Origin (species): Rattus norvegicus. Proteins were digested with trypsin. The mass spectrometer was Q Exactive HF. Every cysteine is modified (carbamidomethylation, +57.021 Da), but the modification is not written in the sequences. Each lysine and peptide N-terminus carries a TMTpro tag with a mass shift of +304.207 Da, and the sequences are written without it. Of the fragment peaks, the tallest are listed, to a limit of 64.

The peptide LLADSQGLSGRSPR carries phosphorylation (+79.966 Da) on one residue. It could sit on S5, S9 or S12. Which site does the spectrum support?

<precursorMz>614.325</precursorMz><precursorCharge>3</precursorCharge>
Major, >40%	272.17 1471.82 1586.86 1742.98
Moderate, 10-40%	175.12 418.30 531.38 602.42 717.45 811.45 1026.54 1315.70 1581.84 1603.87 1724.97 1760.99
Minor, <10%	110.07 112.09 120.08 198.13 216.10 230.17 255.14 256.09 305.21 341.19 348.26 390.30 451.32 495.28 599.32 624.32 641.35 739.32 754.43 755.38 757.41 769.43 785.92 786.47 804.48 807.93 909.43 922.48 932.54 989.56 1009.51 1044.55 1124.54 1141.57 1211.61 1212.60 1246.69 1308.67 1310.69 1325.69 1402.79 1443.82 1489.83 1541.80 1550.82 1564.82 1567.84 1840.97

Site assignment: S12 (LLADSQGLSGRS(+79.97)PR). b10 at 1246.69 and b11 at 1402.79 can be matched with the modification on S12, but not with it on S9. A modification at S12 accounts for y6 at 739.32, b5 at 804.48 and b7 at 989.56, whereas one at S5 does not.

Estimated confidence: confident, 98%
Peak assignments: 272.17 -> y2, 1471.82 -> b12-98, 1026.54 -> y10-98, 717.45 -> b4, 175.12 -> y1, 531.38 -> b2, 418.30 -> b1, 602.42 -> b3, 811.45 -> y8-98, 989.56 -> b7, 739.32 -> y6, 804.48 -> b5, 1402.79 -> b11, 641.35 -> y6-98, 1840.97 -> precursor, 1325.69 -> y13-98, 305.21 -> intact tag, 1141.57 -> y11-98, 255.14 -> y2-17, 909.43 -> y8, 1246.69 -> b10, 112.09 -> immonium R-17, 390.30 -> a1, 1212.60 -> y12-98, 341.19 -> y3-98, 754.43 -> y7-98, 216.10 -> int SQ, 932.54 -> b6, 786.47 -> b5-18